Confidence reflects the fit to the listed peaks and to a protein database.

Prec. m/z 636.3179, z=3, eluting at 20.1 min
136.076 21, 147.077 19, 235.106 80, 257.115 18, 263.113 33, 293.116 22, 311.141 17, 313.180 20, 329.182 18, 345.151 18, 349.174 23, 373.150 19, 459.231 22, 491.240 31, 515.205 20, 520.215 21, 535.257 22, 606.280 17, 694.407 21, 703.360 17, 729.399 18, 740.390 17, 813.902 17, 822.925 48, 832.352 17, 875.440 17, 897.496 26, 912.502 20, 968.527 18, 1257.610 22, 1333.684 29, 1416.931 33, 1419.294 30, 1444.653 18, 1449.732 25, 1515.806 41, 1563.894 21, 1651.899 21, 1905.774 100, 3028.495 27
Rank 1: DFEQAQLERIADSKEQ
Reliability: 0.90
Calculated mass: 1905.9068 Da | Error: +13.1 ppm | Share of listed intensity explained: 31% | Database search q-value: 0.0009 | From protein: Anthrax toxin receptor 2 (ANTXR2, P58335) | Location: 180-195 | Observed mass: 1905.932 Da | Order not shown by the fragments: D1-F2, A5-L7, E8-A11, S13-E15
Peak identities: y1 (147.077), a2 (235.106), b2 (263.113), y4 (491.240), b4 (520.215), y5 (606.280), y14-H2O++ (813.902), y14++ (822.925), b7 (832.352), y13 (1515.806)

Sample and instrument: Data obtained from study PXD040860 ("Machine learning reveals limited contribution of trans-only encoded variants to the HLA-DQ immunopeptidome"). Species sampled: Homo sapiens. The analysis was done without digesting the sample with a protease. MS instrument: TripleTOF 5600.